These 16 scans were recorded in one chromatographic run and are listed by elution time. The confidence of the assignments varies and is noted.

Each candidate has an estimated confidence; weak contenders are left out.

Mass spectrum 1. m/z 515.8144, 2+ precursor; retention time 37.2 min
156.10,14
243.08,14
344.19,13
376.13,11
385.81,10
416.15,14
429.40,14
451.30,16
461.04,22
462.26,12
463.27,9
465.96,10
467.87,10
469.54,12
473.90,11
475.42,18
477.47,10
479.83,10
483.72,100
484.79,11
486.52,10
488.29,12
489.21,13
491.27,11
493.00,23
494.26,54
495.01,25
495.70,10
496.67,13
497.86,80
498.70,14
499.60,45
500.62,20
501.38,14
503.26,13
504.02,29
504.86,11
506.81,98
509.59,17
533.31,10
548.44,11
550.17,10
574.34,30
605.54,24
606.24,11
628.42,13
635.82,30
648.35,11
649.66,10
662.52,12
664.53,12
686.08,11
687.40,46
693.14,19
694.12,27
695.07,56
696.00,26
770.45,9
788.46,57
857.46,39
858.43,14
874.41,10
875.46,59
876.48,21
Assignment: (+304.21)-AVVLTSH
Reliability: very high, 99%
Alternative assignments: none close
Protein's organism: Homo sapiens
Peak assignments:
156.10  y_1 +H
243.08  y_2 +S
344.19  y_3 +T
376.13  b_1 +(+304.21)-A
574.34  b_3 +VV
687.40  b_4 +L
788.46  b_5 +T
875.46  b_6 +S
770.45  b_5-H2O
857.46  b_6-H2O
506.81  precursor-H2O++
858.43  b_6-H2O isotope
876.48  b_6 isotope

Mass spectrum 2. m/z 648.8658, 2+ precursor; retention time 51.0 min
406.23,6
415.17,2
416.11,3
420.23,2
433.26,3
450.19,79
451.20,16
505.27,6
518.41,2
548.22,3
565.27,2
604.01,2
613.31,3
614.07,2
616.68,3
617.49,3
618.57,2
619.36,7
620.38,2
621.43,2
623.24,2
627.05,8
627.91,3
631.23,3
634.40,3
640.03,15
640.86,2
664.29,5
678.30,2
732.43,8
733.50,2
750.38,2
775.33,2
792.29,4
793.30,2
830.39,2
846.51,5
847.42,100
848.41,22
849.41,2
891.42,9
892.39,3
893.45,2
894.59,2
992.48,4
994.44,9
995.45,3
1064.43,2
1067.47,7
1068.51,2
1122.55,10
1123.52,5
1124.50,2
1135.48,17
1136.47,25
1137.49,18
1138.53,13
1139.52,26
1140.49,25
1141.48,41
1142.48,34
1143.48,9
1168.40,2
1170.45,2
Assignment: (+304.21)-TVNLDFQR
Reliability: very high, 99%
Alternative assignments: none close
Protein's organism: Homo sapiens
Peak assignments:
450.19  y_3 +FQR
565.27  y_4 +D
792.29  y_6 +NL
891.42  y_7 +V
406.23  b_1 +(+304.21)-T
505.27  b_2 +V
619.36  b_3 +N
732.43  b_4 +L
847.42  b_5 +D
994.44  b_6 +F
1122.55  b_7 +Q
433.26  y_3-NH3
548.22  y_4-NH3
775.33  y_6-NH3
830.39  b_5-NH3
640.03  precursor-H2O++
451.20  y_3 isotope
620.38  b_3 isotope
733.50  b_4 isotope
793.30  y_6 isotope
848.41  b_5 isotope
892.39  y_7 isotope
995.45  b_6 isotope
1123.52  b_7 isotope

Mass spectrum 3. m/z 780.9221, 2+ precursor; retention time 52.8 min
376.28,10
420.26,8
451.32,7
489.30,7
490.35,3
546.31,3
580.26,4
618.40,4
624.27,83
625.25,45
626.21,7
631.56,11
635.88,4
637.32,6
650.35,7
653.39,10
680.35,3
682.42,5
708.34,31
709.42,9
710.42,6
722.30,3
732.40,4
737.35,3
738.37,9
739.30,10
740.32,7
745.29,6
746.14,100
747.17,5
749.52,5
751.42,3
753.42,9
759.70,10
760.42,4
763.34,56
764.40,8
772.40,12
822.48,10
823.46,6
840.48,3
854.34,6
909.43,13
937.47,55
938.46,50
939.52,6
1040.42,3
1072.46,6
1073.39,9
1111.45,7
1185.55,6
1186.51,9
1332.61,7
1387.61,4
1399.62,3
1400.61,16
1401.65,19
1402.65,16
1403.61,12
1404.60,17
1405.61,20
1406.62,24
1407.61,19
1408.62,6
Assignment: (+304.21)-AIGYLN(+0.98)TGYQR
Reliability: very high, 98%
Alternative assignments: none close
Protein's organism: Homo sapiens
Peak assignments:
624.27  y_5
739.30  y_6 +N(+0.98)
1072.46  y_9 +GYL
1185.55  y_10 +I
376.28  b_1 +(+304.21)-A
489.30  b_2 +I
546.31  b_3 +G
709.42  b_4 +Y
822.48  b_5 +L
937.47  b_6 +N(+0.98)
722.30  y_6-NH3
490.35  b_2 isotope
625.25  y_5 isotope
823.46  b_5 isotope

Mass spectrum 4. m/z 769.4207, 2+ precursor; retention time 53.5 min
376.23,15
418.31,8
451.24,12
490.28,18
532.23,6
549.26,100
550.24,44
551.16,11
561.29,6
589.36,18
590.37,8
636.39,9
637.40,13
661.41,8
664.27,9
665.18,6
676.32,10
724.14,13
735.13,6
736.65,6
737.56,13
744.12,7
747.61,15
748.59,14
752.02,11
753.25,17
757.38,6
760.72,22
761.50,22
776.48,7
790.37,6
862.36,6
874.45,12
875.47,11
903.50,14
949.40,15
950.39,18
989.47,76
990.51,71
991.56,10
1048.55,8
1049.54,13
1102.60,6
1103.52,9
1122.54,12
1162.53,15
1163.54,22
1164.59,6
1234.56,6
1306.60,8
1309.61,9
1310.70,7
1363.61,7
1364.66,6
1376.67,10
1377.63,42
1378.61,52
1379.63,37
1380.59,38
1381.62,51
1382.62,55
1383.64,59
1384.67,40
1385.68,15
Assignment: (+304.21)-ANVSVVDLTC(+57.02)R
Reliability: very high, 99%
Alternative assignments: none close
Protein's organism: Homo sapiens
Peak assignments:
549.26  y_4
664.27  y_5 +D
862.36  y_7 +VV
949.40  y_8 +S
1048.55  y_9 +V
1162.53  y_10 +N
376.23  b_1 +(+304.21)-A
490.28  b_2 +N
589.36  b_3 +V
676.32  b_4 +S
874.45  b_6 +VV
989.47  b_7 +D
1102.60  b_8 +L
1363.61  b_10 +TC(+57.02)
418.31  y_3-H2O
532.23  y_4-NH3
757.38  b_5-H2O
561.29  a_3
760.72  precursor-H2O++
550.24  y_4 isotope
590.37  b_3 isotope
1364.66  b_10 isotope

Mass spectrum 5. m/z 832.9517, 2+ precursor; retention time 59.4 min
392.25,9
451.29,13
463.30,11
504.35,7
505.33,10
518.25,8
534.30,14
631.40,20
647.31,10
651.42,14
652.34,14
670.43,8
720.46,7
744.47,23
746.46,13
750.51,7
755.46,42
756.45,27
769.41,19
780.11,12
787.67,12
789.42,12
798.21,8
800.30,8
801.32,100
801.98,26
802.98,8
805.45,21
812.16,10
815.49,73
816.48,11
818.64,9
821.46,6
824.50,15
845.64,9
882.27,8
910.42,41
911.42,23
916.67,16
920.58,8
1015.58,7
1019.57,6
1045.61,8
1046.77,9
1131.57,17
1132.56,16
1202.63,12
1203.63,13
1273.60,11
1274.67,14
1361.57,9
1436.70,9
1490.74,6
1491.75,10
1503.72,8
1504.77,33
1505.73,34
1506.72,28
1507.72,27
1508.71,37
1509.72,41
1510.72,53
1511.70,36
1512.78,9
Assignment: (+304.21)-SAASC(+57.02)EPLASVLR
Reliability: moderate, 70%
Alternative assignments: none close
Peak assignments:
755.46  y_7
1131.57  y_10 +SC(+57.02)E
1202.63  y_11 +A
1273.60  y_12 +A
392.25  b_1 +(+304.21)-S
463.30  b_2 +A
534.30  b_3 +A
910.42  b_6 +SC(+57.02)E
1490.74  b_12
911.42  b_6 isotope
1132.56  y_10 isotope

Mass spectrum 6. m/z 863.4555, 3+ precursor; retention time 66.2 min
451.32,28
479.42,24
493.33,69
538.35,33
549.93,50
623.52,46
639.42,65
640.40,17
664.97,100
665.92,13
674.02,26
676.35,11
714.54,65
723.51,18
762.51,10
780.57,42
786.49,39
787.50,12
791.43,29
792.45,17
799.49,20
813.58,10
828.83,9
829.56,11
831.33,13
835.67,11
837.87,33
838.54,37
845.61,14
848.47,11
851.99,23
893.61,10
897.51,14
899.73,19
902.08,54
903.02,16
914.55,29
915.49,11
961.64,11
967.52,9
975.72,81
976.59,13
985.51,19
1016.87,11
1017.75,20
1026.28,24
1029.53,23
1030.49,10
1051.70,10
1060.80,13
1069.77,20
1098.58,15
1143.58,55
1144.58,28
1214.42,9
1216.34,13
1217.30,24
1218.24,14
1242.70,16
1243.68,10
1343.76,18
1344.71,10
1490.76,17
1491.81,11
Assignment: (+304.21)-EIEN(+0.98)GHIFTVNDQFTSK(+304.21)
Reliability: very high, 98%
Alternative assignments: none close
Protein's organism: Homo sapiens
Peak assignments:
451.32  y_1 +K(+304.21)
538.35  y_2 +S
639.42  y_3 +T
786.49  y_4 +F
914.55  y_5 +Q
1029.53  y_6 +D
1143.58  y_7 +N
1242.70  y_8 +V
1343.76  y_9 +T
1490.76  y_10 +F
899.73  y_13++ +GHI
676.35  b_3 +(+304.21)-EIE
791.43  b_4 +N(+0.98)
848.47  b_5 +G
985.51  b_6 +H
493.33  b_6++
1098.58  b_7 +I
549.93  b_7++
623.52  b_8++ +F
674.02  b_9++ +T
723.51  b_10++ +V
780.57  b_11++ +N
837.87  b_12++ +D
902.08  b_13++ +Q
975.72  b_14++ +F
1026.28  b_15++ +T
1069.77  b_16++ +S
897.51  y_5-NH3
967.52  b_6-H2O
664.97  b_9-H2O++
714.54  b_10-H2O++
640.40  y_3 isotope
787.50  y_4 isotope
792.45  b_4 isotope
915.49  y_5 isotope
1030.49  y_6 isotope
1144.58  y_7 isotope
1243.68  y_8 isotope
1344.71  y_9 isotope
1491.81  y_10 isotope

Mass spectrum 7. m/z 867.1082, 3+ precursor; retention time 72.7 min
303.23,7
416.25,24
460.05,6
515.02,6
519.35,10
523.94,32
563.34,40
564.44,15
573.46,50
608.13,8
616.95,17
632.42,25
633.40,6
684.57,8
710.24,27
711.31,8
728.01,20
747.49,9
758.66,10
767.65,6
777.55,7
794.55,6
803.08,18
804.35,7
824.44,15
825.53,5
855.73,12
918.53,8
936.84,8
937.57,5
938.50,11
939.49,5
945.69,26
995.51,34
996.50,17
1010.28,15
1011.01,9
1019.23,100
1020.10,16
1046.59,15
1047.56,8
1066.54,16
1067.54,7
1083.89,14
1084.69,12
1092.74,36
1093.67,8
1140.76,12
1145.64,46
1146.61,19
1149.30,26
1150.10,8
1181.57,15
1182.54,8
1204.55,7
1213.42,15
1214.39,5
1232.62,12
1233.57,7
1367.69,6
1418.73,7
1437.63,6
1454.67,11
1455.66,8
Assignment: (+304.21)-TIIDGNQVSGEDAGNNFFLQR
Reliability: very high, 99%
Alternative assignments: none close
Protein's organism: Homo sapiens
Peak assignments:
303.23  y_2 +QR
416.25  y_3 +L
563.34  y_4 +F
824.44  y_6 +NF
938.50  y_7 +N
995.51  y_8 +G
1066.54  y_9 +A
1181.57  y_10 +D
1367.69  y_12 +GE
684.57  y_12++
1454.67  y_13 +S
728.01  y_13++
777.55  y_14++ +V
519.35  b_2 +(+304.21)-TI
632.42  b_3 +I
747.49  b_4 +D
804.35  b_5 +G
918.53  b_6 +N
1046.59  b_7 +Q
523.94  b_7++
1145.64  b_8 +V
573.46  b_8++
1232.62  b_9 +S
616.95  b_9++
1418.73  b_11 +GE
767.65  b_12++ +D
803.08  b_13++ +A
945.69  b_16++ +GNN
1019.23  b_17++ +F
1092.74  b_18++ +F
1149.30  b_19++ +L
1213.42  b_20++ +Q
1437.63  y_13-NH3
758.66  b_12-H2O++
710.24  b_11++ or y_5
564.44  y_4 isotope
633.40  b_3 isotope
825.53  y_6 isotope
939.49  y_7 isotope
996.50  y_8 isotope
1047.56  b_7 isotope
1067.54  y_9 isotope
1146.61  b_8 isotope
1182.54  y_10 isotope
1233.57  b_9 isotope
1455.66  y_13 isotope

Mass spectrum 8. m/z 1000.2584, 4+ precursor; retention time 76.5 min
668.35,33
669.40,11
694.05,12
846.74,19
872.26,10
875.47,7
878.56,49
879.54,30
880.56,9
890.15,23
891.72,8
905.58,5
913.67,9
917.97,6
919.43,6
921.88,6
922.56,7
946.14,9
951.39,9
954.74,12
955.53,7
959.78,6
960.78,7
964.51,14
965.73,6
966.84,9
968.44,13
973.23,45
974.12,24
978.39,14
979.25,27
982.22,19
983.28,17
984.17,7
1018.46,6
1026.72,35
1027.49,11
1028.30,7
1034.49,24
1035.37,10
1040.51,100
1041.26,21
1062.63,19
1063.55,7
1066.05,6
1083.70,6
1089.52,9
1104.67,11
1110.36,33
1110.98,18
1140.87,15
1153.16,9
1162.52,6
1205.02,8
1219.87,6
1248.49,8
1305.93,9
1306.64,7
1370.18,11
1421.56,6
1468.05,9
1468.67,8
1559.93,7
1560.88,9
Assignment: (+304.21)-YTVPLPSPVQDSENLSGESGTFYEGTDDK(+304.21)VR picked at isotope +2
Reliability: high, 85%
Alternative assignments: none close
Protein's organism: Homo sapiens
Peak assignments:
846.74  y_12++
890.15  y_13++ +S
954.74  y_14++ +E
1026.72  y_16++ +SG
913.67  y_22+++
1468.05  y_24++ +PV
1559.93  y_26++ +PS
1040.51  y_26+++
668.35  b_3 +(+304.21)-YTV
878.56  b_5 +PL
1062.63  b_7 +PS
973.23  b_15++
1153.16  b_19++
1560.88  a_12
694.05  y_9++ or b_10++
1305.93  b_22++ or y_21++
669.40  b_3 isotope
879.54  b_5 isotope
1063.55  b_7 isotope

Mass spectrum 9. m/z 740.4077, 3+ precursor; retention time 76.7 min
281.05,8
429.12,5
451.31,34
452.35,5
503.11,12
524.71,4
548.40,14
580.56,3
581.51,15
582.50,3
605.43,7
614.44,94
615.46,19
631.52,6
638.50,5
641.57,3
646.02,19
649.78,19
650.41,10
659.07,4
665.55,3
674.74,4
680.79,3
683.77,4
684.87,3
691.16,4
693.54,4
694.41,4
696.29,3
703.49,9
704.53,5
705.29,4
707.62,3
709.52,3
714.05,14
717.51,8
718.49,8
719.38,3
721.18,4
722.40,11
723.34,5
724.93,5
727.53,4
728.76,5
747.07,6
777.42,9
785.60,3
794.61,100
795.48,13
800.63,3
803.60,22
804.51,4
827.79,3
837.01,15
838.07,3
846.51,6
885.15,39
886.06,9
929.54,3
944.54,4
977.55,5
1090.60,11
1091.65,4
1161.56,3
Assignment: (+304.21)-SAAALQSDLEDSLYK(+304.21)
Reliability: very high, 99%
Alternative assignments: none close
Protein's organism: Homo sapiens
Peak assignments:
451.31  y_1 +K(+304.21)
614.44  y_2 +Y
727.53  y_3 +L
929.54  y_5 +DS
605.43  b_4
718.49  b_5 +L
846.51  b_6 +Q
581.51  b_9++ +SDL
646.02  b_10++ +E
703.49  b_11++ +D
747.07  b_12++ +S
803.60  b_13++ +L
885.15  b_14++ +Y
709.52  y_3-H2O
794.61  b_13-H2O++
452.35  y_1 isotope
615.46  y_2 isotope
719.38  b_5 isotope

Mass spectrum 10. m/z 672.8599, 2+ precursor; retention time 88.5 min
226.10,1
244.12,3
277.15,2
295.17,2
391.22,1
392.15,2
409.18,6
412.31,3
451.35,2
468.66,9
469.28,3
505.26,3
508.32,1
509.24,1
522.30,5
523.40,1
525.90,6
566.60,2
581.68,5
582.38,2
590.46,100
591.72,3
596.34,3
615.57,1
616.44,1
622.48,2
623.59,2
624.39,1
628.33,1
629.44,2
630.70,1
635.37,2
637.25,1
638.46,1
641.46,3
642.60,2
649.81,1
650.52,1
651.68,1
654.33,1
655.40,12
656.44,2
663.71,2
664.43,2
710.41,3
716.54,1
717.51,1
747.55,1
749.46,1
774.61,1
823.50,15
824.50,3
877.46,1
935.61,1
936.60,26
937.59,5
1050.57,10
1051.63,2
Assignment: (+304.21)-YQNLLNEF
Reliability: very high, 99%
Alternative assignments: none close
Protein's organism: Homo sapiens
Peak assignments:
409.18  y_3 +NEF
522.30  y_4 +L
596.34  b_2 +(+304.21)-YQ
710.41  b_3 +N
823.50  b_4 +L
936.60  b_5 +L
1050.57  b_6 +N
277.15  y_2-H2O
505.26  y_4-NH3
523.40  y_4 isotope
824.50  b_4 isotope
937.59  b_5 isotope
1051.63  b_6 isotope

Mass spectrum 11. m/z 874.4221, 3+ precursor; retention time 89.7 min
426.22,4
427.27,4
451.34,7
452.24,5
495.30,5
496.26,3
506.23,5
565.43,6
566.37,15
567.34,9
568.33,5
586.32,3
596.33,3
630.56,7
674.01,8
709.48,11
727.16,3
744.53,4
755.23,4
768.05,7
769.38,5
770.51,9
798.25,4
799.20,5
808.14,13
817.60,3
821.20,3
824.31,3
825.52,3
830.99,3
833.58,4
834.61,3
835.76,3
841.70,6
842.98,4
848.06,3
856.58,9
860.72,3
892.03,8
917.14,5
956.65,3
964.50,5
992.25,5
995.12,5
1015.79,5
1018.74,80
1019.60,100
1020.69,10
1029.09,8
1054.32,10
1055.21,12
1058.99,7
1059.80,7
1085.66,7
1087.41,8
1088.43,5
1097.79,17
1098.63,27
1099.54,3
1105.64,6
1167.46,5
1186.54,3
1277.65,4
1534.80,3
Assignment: (+304.21)-LLSN(+0.98)GWETASAVDMM(+15.99)ELYNR
Reliability: moderate, 65%
Alternative assignments: (+304.21)-LLSN(+0.98)GWETASAVDM(+15.99)MELYNR - very low, 15%
Localization is not certain.
Peak assignments (first sequence):
565.43  y_4
1087.41  y_8
1186.54  y_9 +V
1105.64  b_7
1277.65  b_9 +TA
1534.80  b_12 +SAV
768.05  b_12++
825.52  b_13++ +D
964.50  b_15++ +MM(+15.99)
1029.09  b_16++ +E
1085.66  b_17++ +L
674.01  b_10-H2O++
709.48  b_11-H2O++
1088.43  y_8 isotope

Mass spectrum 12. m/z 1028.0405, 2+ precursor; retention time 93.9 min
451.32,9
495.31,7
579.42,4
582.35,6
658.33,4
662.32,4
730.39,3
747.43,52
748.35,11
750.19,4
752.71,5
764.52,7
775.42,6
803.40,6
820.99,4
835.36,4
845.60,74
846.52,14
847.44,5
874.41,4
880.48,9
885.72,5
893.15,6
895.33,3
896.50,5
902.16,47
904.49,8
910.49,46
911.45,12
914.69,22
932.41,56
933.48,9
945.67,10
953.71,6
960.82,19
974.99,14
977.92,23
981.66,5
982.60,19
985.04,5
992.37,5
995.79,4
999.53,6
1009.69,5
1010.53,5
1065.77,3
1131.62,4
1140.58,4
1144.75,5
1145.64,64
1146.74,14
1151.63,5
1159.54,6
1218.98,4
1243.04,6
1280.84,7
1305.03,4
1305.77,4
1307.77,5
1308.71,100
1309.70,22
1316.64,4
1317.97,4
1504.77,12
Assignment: (+304.21)-ENNIEQIYPVNAISF
Reliability: high, 90%
Alternative assignments: none close
Protein's organism: Homo sapiens
Peak assignments:
747.43  y_7
910.49  y_8 +Y
1151.63  y_10 +QI
662.32  b_3 +(+304.21)-ENN
775.42  b_4 +I
904.49  b_5 +E
1145.64  b_7 +QI
1308.71  b_8 +Y
1504.77  b_10 +PV
730.39  y_7-NH3
748.35  y_7 isotope
911.45  y_8 isotope
1146.74  b_7 isotope
1309.70  b_8 isotope

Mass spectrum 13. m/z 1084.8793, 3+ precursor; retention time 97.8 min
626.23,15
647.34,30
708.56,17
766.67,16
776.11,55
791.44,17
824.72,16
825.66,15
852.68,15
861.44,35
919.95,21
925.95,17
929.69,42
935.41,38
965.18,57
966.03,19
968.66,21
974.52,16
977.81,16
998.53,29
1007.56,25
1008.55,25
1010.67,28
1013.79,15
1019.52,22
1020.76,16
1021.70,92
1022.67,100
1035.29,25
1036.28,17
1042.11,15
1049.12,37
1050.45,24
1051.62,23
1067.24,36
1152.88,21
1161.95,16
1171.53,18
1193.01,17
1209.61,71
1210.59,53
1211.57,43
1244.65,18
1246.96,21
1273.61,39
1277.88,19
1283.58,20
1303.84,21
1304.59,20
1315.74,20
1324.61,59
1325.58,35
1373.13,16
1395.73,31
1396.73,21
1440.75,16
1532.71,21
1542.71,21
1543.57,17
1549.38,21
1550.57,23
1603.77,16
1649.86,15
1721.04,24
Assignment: (+304.21)-VEQAEFSDLNLVAHAN(+0.98)GGFSVDMEVLR
Reliability: high, 90%
Alternative assignments: none close
Protein's organism: Homo sapiens
Peak assignments:
647.34  y_5
1209.61  y_11
1324.61  y_12 +N(+0.98)
1395.73  y_13 +A
1532.71  y_14 +H
1603.77  y_15 +A
776.11  b_11++
1649.86  b_12 +V
1721.04  b_13 +A
929.69  b_14++ +H
965.18  b_15++ +A
1022.67  b_16++ +N(+0.98)
1303.84  b_22++
1042.11  b_17-H2O++
861.44  y_7 or b_5
1325.58  y_12 isotope
1396.73  y_13 isotope

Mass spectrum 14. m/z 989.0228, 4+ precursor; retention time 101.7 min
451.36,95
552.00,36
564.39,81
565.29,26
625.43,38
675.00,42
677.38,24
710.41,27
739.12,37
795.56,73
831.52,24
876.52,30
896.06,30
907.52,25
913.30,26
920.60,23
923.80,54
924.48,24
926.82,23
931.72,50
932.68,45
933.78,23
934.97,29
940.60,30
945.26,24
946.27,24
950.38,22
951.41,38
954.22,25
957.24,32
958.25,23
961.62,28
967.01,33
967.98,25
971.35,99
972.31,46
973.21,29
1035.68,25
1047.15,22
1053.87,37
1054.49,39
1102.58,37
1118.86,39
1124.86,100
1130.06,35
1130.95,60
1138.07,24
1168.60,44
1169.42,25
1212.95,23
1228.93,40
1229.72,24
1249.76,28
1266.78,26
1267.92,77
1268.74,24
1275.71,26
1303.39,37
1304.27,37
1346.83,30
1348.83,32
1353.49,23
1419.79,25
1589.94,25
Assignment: (+304.21)-LAGGN(+0.98)DVGIFVAGIQEGTSAEQEGLQEGDQILK(+304.21)
Reliability: moderate, 75%
Alternative assignments: none close
Peak assignments:
451.36  y_1 +K(+304.21)
564.39  y_2 +L
677.38  y_3 +I
920.60  y_5 +DQ
831.52  y_12++
896.06  y_13++ +E
931.72  y_14++ +A
1054.49  y_17++ +GTS
1118.86  y_18++ +E
1267.92  y_21++ +GIQ
1303.39  y_22++ +A
1102.58  b_9
1249.76  b_10 +F
1348.83  b_11 +V
1419.79  b_12 +A
710.41  b_12++
1589.94  b_14 +GI
923.80  b_16++ +QE
961.62  a_8
565.29  y_2 isotope

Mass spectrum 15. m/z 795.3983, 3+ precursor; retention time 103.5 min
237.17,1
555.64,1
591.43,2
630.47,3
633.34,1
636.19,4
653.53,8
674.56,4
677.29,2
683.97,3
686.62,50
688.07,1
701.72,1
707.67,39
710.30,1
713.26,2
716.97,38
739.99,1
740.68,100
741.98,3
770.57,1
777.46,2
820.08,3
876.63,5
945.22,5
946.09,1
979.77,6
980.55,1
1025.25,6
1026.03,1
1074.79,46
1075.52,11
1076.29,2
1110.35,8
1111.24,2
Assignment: (+304.21)-SLFTDLEAENDVLHC(+57.02)VAF
Reliability: high, 85%
Alternative assignments: none close
Protein's organism: Homo sapiens
Peak assignments:
820.08  b_12++
876.63  b_13++ +L
945.22  b_14++ +H
1025.25  b_15++ +C(+57.02)
1074.79  b_16++ +V
1110.35  b_17++ +A

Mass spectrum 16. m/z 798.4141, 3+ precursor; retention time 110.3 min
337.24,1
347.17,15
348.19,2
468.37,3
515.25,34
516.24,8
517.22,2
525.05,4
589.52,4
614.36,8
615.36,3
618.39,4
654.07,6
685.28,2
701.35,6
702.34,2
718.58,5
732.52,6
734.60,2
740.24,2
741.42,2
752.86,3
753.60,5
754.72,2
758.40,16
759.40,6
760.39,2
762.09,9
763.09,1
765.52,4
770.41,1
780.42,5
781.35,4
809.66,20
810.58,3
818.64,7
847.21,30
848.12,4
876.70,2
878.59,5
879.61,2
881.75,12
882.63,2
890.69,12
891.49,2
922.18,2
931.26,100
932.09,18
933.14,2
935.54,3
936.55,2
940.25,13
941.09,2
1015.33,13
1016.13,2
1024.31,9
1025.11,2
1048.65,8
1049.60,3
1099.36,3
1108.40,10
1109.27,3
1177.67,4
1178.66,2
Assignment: (+304.21)-FVDVLGLEEESLGSVPAPAC(+57.02)
Reliability: very high, 99%
Alternative assignments: none close
Protein's organism: Homo sapiens
Peak assignments:
347.17  y_3 +PAC(+57.02)
515.25  y_5 +PA
614.36  y_6 +V
701.35  y_7 +S
758.40  y_8 +G
765.52  b_4
878.59  b_5 +L
935.54  b_6 +G
1048.65  b_7 +L
1177.67  b_8 +E
718.58  b_10++ +EE
762.09  b_11++ +S
818.64  b_12++ +L
847.21  b_13++ +G
890.69  b_14++ +S
940.25  b_15++ +V
1024.31  b_17++ +PA
1108.40  b_19++ +PA
809.66  b_12-H2O++
881.75  b_14-H2O++
931.26  b_15-H2O++
1015.33  b_17-H2O++
516.24  y_5 isotope
615.36  y_6 isotope
702.34  y_7 isotope
759.40  y_8 isotope
879.61  b_5 isotope
936.55  b_6 isotope
1049.60  b_7 isotope
1178.66  b_8 isotope

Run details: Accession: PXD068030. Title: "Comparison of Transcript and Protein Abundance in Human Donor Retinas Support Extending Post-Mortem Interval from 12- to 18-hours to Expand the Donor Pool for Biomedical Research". Sample species: Homo sapiens. The study tested whether extending the post-mortem interval from 12 to 18 hours changes transcript and protein abundance in human donor retinas. Paired eyes from 7 donors were used: the right eye retina was preserved at 12 hours and the left eye at 18 hours. Proteins were measured by TMTpro 16-plex quantitative proteomics, with all samples in one multiplex split into high-pH fractions. Conditions of this sample: material: retina (macular punch inferior to fovea); mixed in multiplex: post-mortem interval 12 h and 18 h, 7 donors; fraction: high pH fraction 23% acetonitrile. The protein sample was treated with trypsin for digestion. Mass spectrometer: Orbitrap Eclipse. Fragmentation method: CID. Fragments were measured at unit resolution, so match them within 0.5 m/z.